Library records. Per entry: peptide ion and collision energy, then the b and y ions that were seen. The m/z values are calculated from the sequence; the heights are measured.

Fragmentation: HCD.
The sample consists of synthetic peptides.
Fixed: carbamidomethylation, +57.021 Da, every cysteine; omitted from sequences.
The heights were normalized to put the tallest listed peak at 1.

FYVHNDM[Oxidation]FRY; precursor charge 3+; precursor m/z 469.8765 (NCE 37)
182.081, int 1.000 y1
311.139, int 0.062 b2
338.182, int 0.206 y2
485.251, int 0.317 y3
499.711, int 0.828 y7++
549.245, int 0.059 y8++
632.286, int 0.198 y4
747.313, int 0.221 y5
861.356, int 0.729 y6
998.415, int 0.127 y7

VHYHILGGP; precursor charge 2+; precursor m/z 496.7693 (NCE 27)
116.071, int 1.000 y1
173.092, int 0.605 y2
230.114, int 0.359 y3
237.135, int 0.332 b2
269.132, int 0.020 b4++
325.674, int 0.107 b5++
343.198, int 0.158 y4
382.216, int 0.087 b6++
400.198, int 0.107 b3
410.727, int 0.133 b7++
439.238, int 0.234 b8++
447.235, int 0.368 y8++
456.282, int 0.058 y5
537.257, int 0.462 b4
593.341, int 0.040 y6
650.341, int 0.507 b5
756.404, int 0.274 y7
763.425, int 0.430 b6
820.446, int 0.193 b7
877.468, int 0.388 b8
893.463, int 0.036 y8

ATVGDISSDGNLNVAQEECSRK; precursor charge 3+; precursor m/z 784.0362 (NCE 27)
147.113, int 0.042 y1
173.092, int 0.117 b2
329.182, int 0.050 b4
444.209, int 0.086 b5
557.293, int 0.041 b6
752.862, int 0.267 y13++
810.376, int 0.168 y14++
853.892, int 0.258 y15++
897.408, int 1.000 y16++
936.420, int 0.060 y7
953.950, int 0.232 y17++
1007.457, int 0.166 y8
1011.463, int 0.183 y18++
1039.974, int 0.624 y19++
1089.508, int 0.197 y20++

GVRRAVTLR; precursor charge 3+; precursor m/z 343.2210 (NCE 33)
157.097, int 0.063 b2
175.119, int 1.000 y1
195.129, int 0.020 y3++
235.153, int 0.213 b4++
270.672, int 0.056 b5++
288.203, int 0.215 y2
313.198, int 0.081 b3
320.206, int 0.041 b6++
358.232, int 0.117 y6++
370.730, int 0.184 b7++
389.251, int 0.855 y3
427.272, int 0.099 b8++
436.283, int 0.156 y7++
488.319, int 0.257 y4
559.356, int 0.210 y5

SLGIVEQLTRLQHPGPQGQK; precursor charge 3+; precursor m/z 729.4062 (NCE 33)
147.113, int 0.142 y1
201.123, int 0.371 b2
258.145, int 0.720 b3
332.193, int 0.073 y3
356.193, int 0.097 y7++
371.229, int 0.136 b4
424.722, int 0.031 y8++
470.297, int 0.023 b5
557.304, int 0.142 y5
614.326, int 0.153 y6
623.344, int 0.017 y11++
673.868, int 0.100 y12++
711.378, int 1.000 y7
730.410, int 0.121 y13++
794.439, int 0.131 y14++
848.437, int 0.118 y8
858.961, int 0.674 y15++
908.495, int 0.937 y16++
965.037, int 0.087 y17++
993.548, int 0.948 y18++
1020.553, int 0.026 b19++
1089.580, int 0.032 y10
1338.774, int 0.089 b12
1475.833, int 0.023 b13

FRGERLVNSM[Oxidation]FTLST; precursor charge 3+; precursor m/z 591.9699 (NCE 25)
120.066, int 0.222 y1
207.098, int 0.281 y2
304.177, int 0.002 b2
320.182, int 0.013 y3
421.229, int 0.006 y4
429.751, int 0.002 b7++
486.772, int 0.006 b8++
490.241, int 0.003 b4
530.288, int 0.014 b9++
568.298, int 0.008 y5
603.806, int 0.104 b10++
646.342, int 0.003 b5
677.340, int 0.117 b11++
727.864, int 0.402 b12++
784.406, int 1.000 b13++
813.917, int 0.027 y14++
827.922, int 0.290 b14++

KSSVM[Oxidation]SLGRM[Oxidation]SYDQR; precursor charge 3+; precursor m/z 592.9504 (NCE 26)
175.119, int 0.018 y1
216.134, int 0.028 b2
303.178, int 0.943 y2
402.235, int 0.010 b4
481.758, int 0.009 b9++
514.733, int 0.029 y8++
555.276, int 0.016 b10++
571.275, int 0.026 y9++
581.268, int 0.062 y4
598.792, int 0.009 b11++
614.791, int 0.053 y10++
668.300, int 0.015 y5
680.323, int 0.017 b12++
688.308, int 0.081 y11++
737.837, int 1.000 b13++
737.842, int 1.000 y12++
781.359, int 0.252 y13++
801.866, int 0.017 b14++
815.335, int 0.012 y6
824.875, int 0.708 y14++

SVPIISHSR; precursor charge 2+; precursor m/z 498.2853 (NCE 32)
175.119, int 0.015 y1
187.108, int 0.064 b2
243.625, int 0.003 y4++
262.151, int 0.017 y2
284.160, int 0.014 b3
300.167, int 0.025 y5++
356.709, int 0.041 y6++
397.245, int 0.005 b4
399.210, int 0.038 y3
405.235, int 1.000 y7++
454.769, int 0.007 y8++
486.242, int 0.203 y4
599.326, int 0.544 y5
712.410, int 0.124 y6
809.463, int 0.361 y7

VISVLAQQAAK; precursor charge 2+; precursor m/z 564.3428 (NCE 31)
147.113, int 0.168 y1
213.160, int 0.393 b2
218.150, int 0.093 y2
289.187, int 0.027 y3
300.192, int 0.162 b3
365.216, int 0.039 y7++
399.260, int 0.052 b4
417.246, int 0.058 y4
458.267, int 0.021 y9++
545.304, int 0.091 y5
616.341, int 0.343 y6
729.425, int 0.470 y7
828.494, int 0.130 y8
915.526, int 1.000 y9
1028.610, int 0.026 y10

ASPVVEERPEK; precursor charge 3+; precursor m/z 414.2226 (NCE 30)
147.113, int 0.299 y1
159.076, int 0.446 b2
276.155, int 0.106 y2
329.680, int 0.138 y5++
373.208, int 0.075 y3
394.201, int 0.043 y6++
443.735, int 0.599 y7++
493.269, int 0.441 y8++
541.796, int 0.351 y9++
585.312, int 0.186 y10++
658.352, int 0.322 y5
712.351, int 0.028 b7
787.394, int 0.658 y6
886.463, int 1.000 y7
985.531, int 0.207 y8

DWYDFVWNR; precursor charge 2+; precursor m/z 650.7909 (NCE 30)
175.119, int 0.063 y1
289.162, int 0.098 y2
302.114, int 0.646 b2
465.177, int 0.040 b3
475.241, int 0.371 y3
574.310, int 0.266 y4
580.204, int 0.068 b4
593.277, int 0.003 y8++
721.378, int 0.452 y5
727.272, int 0.033 b5
826.341, int 0.012 b6
836.405, int 0.685 y6
999.468, int 1.000 y7

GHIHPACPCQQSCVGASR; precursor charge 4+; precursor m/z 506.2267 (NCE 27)
333.188, int 0.093 y3
386.836, int 0.071 b10+++
387.179, int 0.081 b7++
390.210, int 1.000 y4
429.522, int 0.098 b11+++
445.231, int 0.105 b4
458.533, int 0.102 b12+++
489.278, int 0.454 y5
515.721, int 0.296 b9++
579.750, int 0.173 b10++
613.320, int 0.140 b6
643.779, int 0.237 b11++
649.309, int 0.396 y6
736.341, int 0.359 y7
773.351, int 0.261 b7